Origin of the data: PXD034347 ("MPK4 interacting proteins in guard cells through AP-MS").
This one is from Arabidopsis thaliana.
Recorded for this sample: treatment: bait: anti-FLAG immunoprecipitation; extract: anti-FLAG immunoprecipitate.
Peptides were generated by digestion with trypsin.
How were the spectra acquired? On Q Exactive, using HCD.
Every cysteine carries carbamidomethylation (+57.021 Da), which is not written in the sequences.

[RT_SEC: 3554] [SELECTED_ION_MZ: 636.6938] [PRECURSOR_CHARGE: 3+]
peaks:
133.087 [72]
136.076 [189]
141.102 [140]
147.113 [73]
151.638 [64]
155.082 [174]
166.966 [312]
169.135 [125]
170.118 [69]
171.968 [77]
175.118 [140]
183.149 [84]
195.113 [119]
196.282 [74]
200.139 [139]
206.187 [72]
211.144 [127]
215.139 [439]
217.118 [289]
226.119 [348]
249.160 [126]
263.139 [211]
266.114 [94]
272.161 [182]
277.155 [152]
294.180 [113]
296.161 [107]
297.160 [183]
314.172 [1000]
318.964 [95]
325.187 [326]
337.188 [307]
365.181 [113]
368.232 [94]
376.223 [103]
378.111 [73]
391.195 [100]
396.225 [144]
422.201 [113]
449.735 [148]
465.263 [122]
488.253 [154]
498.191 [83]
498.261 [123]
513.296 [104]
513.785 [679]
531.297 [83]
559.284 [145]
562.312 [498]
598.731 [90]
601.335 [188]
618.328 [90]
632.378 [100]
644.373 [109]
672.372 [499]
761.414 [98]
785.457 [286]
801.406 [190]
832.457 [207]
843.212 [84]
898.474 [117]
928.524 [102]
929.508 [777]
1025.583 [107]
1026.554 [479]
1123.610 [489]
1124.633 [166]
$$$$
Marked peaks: 147.113 y1 | 632.378 y5 | 761.414 y6 | 832.457 y7 | 929.508 y8 | 465.263 y8++ | 1026.554 y9 | 513.785 y9++ | 1123.610 y10 | 562.312 y10++ | 297.160 b3 | 396.225 b4 | 559.284 b5 | 672.372 b6 | 785.457 b7 | 141.102 a2 | 368.232 a4 | 531.297 a5 | 325.187 internal-PQV | 376.223 internal-VYI | 391.195 internal-QVY | 488.253 internal-PQVY | 601.335 internal-PQVYI | 136.076 imm(Y)
Best candidate: APQVYILPPPAEQ(+0.98)LSRK (confidence 0.60); APQVYILPPPAEQLSR(+0.98)K (confidence 0.25)
Precursor neutral mass: 1907.060 Da